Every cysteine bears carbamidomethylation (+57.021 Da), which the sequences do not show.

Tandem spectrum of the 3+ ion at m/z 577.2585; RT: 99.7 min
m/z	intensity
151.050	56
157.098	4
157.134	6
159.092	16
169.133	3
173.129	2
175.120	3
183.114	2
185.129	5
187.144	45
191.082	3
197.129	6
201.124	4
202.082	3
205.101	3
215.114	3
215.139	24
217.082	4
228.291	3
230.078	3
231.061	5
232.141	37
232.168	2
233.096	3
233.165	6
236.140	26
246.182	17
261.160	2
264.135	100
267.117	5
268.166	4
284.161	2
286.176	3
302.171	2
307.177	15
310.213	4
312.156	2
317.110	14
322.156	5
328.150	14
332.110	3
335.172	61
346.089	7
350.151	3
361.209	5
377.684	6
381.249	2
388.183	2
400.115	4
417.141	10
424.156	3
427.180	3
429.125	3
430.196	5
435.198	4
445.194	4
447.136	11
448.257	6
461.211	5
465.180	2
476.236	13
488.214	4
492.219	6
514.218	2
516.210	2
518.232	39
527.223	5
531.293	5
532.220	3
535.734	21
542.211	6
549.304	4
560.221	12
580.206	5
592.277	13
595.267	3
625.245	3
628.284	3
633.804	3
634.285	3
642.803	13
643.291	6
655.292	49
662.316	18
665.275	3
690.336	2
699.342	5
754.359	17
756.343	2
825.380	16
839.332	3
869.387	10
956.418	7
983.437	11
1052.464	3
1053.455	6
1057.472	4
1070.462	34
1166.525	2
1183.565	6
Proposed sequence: ITDDDLTMYWDDVK
Confidence in the match: 99%
Molecular formula: C76H112N16O28S; Theoretical neutral mass: 1728.7553 Da; Error: -0.9 ppm; Bonds covered: 10 of 13; Measured neutral mass: 1728.754 Da
Annotation: immonium W 159.092; a2+ 187.144; b2-H2O+ 197.129; b2+ 215.139; y2+ 246.182; a3+ 302.171; b3-H2O+ 312.156; int TDD 332.110; int DDD 346.089; y3+ 361.209; int WDD 417.141; b4-H2O+ 427.180; b4+ 445.194; int TDDD 447.136; int YWD 465.180; y4+ 476.236; int WDDV 516.210; b5-H2O+ 542.211; b5+ 560.221; int YWDD 580.206; y10-H2O++ 634.285; y10++ 643.291; b6-H2O+ 655.292; y5+ 662.316; b7-H2O+ 756.343; y6+ 825.380; y7+ 956.418; y8+ 1057.472

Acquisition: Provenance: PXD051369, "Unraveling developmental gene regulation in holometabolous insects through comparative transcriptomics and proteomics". Sample from Bombyx mori. Conditions of this sample: material: whole animal; time: egg, freshly laid (white); stage: egg. Digestion protease: trypsin. MS instrument: Orbitrap Exploris 480 | fragmentation: HCD.